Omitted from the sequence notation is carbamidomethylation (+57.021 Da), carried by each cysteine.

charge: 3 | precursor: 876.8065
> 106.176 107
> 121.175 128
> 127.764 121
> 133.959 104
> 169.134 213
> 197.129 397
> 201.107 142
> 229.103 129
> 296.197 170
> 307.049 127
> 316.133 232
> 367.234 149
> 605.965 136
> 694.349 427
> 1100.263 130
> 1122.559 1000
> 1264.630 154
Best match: AVPVVVGTPTAISTAAAPMSLPASTYR, probability 60%
Neutral mass: 2627.398 Da
Fragment annotation:
> 106.176 107 none
> 121.175 128 none
> 127.764 121 none
> 133.959 104 none
> 169.134 213 internal-VP-28
> 197.129 397 internal-VP
> 201.107 142 none
> 229.103 129 none
> 296.197 170 internal-VPV
> 307.049 127 none
> 316.133 232 internal-PMS
> 367.234 149 b4
> 605.965 136 none
> 694.349 427 y6
> 1100.263 130 none
> 1122.559 1000 y10
> 1264.630 154 y12

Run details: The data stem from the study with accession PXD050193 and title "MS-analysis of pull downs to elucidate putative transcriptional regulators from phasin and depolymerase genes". The sample material stems from Cupriavidus necator H16. Sample conditions: strain: Re2058/pCB113 (derived from H16); material: promoter pull-down eluate from crude protein extract; medium: mineral salts medium with canola oil and urea; treatment: promoter DNA pull-down. The sample was digested using trypsin. The instrument was Q Exactive HF. Charge deconvolution was applied to those fragments whose charge was readable.